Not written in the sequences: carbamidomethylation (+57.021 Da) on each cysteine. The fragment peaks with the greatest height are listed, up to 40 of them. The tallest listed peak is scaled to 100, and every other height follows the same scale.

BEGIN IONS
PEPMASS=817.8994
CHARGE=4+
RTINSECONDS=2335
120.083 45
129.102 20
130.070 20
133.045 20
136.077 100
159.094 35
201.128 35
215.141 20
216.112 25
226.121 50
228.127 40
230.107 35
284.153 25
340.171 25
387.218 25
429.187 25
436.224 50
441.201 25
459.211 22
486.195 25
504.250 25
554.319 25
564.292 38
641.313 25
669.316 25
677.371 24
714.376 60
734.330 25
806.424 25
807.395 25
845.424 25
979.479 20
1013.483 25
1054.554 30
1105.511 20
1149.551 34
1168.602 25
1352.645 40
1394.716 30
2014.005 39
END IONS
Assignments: {"y4": 436.224, "y5": 564.292, "y6": 677.371, "y7": 806.424, "y15^2": 845.424, "y18": 2014.005, "immonium F": 120.083}
Putative peptide: (ac)-SSPDVELPCVEPQVPIKDVDSEEIQGFGR (low, 60%)

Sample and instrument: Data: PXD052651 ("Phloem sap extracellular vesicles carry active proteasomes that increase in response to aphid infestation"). The sample is from Cucumis melo var. momordica. Phloem sap EVs purified, processed by automated SP3 on carboxylate magnetic beads, trypsin digested; nanoLC C18 60 min gradient on TripleTOF 6600plus, data-dependent acquisition. Experimental condition: material: phloem sap extracellular vesicles. The proteins underwent trypsin digestion. Acquired on TripleTOF 5600.